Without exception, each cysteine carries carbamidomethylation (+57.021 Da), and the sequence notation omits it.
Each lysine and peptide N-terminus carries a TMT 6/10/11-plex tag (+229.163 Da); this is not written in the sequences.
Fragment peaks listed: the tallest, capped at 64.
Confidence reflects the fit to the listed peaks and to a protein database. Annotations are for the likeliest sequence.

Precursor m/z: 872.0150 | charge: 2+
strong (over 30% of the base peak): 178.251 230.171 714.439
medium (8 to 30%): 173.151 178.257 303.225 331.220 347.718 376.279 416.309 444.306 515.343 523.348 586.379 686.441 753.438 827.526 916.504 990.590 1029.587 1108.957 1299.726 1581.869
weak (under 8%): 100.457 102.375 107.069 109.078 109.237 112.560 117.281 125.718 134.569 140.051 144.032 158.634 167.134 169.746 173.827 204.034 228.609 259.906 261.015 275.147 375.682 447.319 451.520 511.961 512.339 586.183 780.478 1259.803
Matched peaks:
| m/z | ion |
|---|---|
| 376.279 | y1 +K |
| 523.348 | y2 +F |
| 753.438 | y4 +TE |
| 916.504 | y5 +Y |
| 1029.587 | y6 +L |
| 1299.726 | y9 +AAQ |
| 331.220 | b1 +T |
| 444.306 | b2 +L |
| 515.343 | b3 +A |
| 586.379 | b4 +A |
| 714.439 | b5 +Q |
| 827.526 | b6 +L |
| 990.590 | b7 +Y |
| 303.225 | a1 |
| 416.309 | a2 |
| 686.441 | a5 |
| 230.171 | whole tag |
Interpretation: TLAAQLYTEFK (99%)
Mods: only the fixed ones; Precursor mass error: +7.7 ppm; Explained intensity: 53%; Bond coverage: 9 of 10; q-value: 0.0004; Organism: Desulfitobacterium hafniense; Measured neutral mass: 1742.015 Da; Residues whose order the peaks leave open: T8-E9

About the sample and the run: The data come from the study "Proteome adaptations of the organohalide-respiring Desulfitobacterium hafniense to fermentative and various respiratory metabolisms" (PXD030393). Sample origin: Desulfitobacterium hafniense DCB-2. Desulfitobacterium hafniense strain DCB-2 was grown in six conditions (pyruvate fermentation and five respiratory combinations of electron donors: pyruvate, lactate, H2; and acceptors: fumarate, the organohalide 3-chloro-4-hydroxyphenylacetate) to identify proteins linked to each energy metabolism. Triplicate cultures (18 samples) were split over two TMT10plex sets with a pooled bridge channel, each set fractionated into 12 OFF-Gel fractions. Digestion of the proteins employed trypsin. The instrument in this experiment was Orbitrap Fusion Lumos; ions were fragmented by HCD.